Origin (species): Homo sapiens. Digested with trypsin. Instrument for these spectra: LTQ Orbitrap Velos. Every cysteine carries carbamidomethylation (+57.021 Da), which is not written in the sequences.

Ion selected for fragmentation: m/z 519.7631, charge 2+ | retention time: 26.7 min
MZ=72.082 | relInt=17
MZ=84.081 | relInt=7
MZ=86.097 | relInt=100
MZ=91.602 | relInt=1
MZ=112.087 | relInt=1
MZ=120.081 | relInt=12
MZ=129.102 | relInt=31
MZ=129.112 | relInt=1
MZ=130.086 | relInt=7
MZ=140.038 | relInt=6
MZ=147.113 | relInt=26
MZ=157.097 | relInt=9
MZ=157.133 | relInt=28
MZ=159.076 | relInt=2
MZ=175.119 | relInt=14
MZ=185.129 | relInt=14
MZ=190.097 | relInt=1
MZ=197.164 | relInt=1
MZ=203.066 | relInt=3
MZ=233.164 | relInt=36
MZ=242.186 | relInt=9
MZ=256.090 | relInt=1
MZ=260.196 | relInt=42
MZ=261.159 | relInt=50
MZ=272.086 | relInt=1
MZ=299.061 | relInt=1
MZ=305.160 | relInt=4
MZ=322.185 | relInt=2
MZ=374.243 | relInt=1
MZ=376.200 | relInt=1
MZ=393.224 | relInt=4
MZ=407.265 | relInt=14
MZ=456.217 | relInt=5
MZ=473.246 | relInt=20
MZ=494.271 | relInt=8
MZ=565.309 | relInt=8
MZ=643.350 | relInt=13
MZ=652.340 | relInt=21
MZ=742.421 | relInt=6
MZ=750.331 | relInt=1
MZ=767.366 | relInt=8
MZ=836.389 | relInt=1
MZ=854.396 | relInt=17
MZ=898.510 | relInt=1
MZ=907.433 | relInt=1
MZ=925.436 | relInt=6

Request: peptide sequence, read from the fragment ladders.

The precursor sits at m/z 519.7631 with charge 2+, so the neutral mass is 1037.512 Da.

Here is the y series, read from the C-terminus and starting from water plus a proton (19.018):
y1 175.119: +156.101 = R
y2 322.185: +147.066 = F
y3 393.224: +71.039 = A
y4 494.271: +101.047 = T
y5 565.309: +71.038 = A
y6 652.340: +87.031 = S
y7 767.366: +115.026 = perhaps D
y8 854.396: +87.030 = S
y9 925.436: +71.040 = A
Delta mass, final y ion to intact peptide (MH+): 113.08 = L/I

Result: LAS[115.026 Da]SATAFR, incomplete where a mass is shown. Each L may be isoleucine.

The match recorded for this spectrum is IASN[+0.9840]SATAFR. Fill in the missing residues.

- N[+0.9840]: calculated 115.027, observed 115.026
Total: 1037.514 Da calculated, 1037.512 Da from the precursor.

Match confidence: 99%
Annotation:
  175.12 y_1 +R
  322.19 y_2 +F
  393.22 y_3 +A
  494.27 y_4 +T
  565.31 y_5 +A
  652.34 y_6 +S
  767.37 y_7 +N[+0.9840]
  854.40 y_8 +S
  925.44 y_9 +A
  185.13 b_2 +IA
  305.16 y_2-NH3
  376.20 y_3-NH3
  836.39 y_8-H2O
  907.43 y_9-H2O
  157.13 a_2
  159.08 int(AS)
  203.07 int(SN[+0.9840])
  86.10 immonium L/I
  112.09 immonium R-NH3
  120.08 immonium F
  129.11 immonium R